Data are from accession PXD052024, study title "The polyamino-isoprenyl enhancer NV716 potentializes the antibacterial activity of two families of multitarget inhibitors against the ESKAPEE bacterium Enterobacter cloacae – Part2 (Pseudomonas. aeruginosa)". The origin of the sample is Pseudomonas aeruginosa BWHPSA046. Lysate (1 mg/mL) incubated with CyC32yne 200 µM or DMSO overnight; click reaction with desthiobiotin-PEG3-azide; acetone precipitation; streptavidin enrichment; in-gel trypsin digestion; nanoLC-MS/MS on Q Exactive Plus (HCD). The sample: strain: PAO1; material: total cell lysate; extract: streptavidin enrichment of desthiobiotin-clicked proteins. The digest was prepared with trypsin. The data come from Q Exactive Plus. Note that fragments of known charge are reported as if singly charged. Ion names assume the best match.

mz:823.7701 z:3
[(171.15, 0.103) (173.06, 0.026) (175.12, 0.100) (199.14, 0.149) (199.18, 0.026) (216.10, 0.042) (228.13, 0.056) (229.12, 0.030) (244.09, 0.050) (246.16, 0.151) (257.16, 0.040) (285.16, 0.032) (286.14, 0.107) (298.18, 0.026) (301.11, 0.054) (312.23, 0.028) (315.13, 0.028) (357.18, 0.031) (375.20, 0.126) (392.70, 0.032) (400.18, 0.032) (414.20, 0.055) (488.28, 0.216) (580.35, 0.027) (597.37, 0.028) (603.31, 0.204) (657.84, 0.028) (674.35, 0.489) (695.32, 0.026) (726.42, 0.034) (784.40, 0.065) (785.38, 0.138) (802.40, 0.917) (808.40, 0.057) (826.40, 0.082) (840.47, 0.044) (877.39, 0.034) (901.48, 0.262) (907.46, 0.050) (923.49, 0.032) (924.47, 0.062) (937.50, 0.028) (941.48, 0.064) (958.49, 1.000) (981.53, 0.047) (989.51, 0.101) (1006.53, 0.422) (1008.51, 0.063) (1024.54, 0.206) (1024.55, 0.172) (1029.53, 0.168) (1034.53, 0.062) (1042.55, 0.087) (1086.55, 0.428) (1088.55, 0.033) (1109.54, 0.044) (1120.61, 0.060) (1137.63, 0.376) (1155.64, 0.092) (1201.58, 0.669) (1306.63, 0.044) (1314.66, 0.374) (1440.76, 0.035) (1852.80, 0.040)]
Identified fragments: 175.12 = y1 +R, 246.16 = y2 +A, 375.20 = y3 +E, 488.28 = y4 +I, 603.31 = y5 +D, 674.35 = y6 +A, 802.40 = y7 +Q, 901.48 = y8 +V, 958.49 = y9 +G, 1029.53 = y10 +A, 1086.55 = y11 +G, 1201.58 = y12 +D, 1314.66 = y13 +I, 657.84 = y13^2+, 199.14 = b2 +VV, 312.23 = b3 +I, 597.37 = b5 +NK(carb), 726.42 = b6 +E, 1042.55 = b9 +NTT, 1155.64 = b10 +I, 1440.76 = b13 +IDG, 784.40 = y7-H2O, 785.38 = y7-NH3, 392.70 = y7-H2O^2+, 941.48 = y9-NH3, 580.35 = b5-NH3, 923.49 = b8-H2O, 924.47 = b8-NH3, 1024.54 = b9-H2O, 1137.63 = b10-H2O, 171.15 = a2, 173.06 = int DG, 216.10 = int NT, 228.13 = int IN, 229.12 = int ID, 244.09 = int EN, 285.16 = int GVQ, 286.14 = int IDG, 301.11 = int DGAG, 315.13 = int QAD, 414.20 = int VQAD
Interpretation: VVINK(carb)ENTTIIDGAGVQADIEAR (prob. 0.90)
Chemical formula: C104H177N31O38
Mass error: +0.6 ppm
Explained intensity: 82%
Bond coverage: 18 of 22
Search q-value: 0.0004
Source protein: Chaperonin GroEL (groEL, P30718)
Protein's organism: Pseudomonas aeruginosa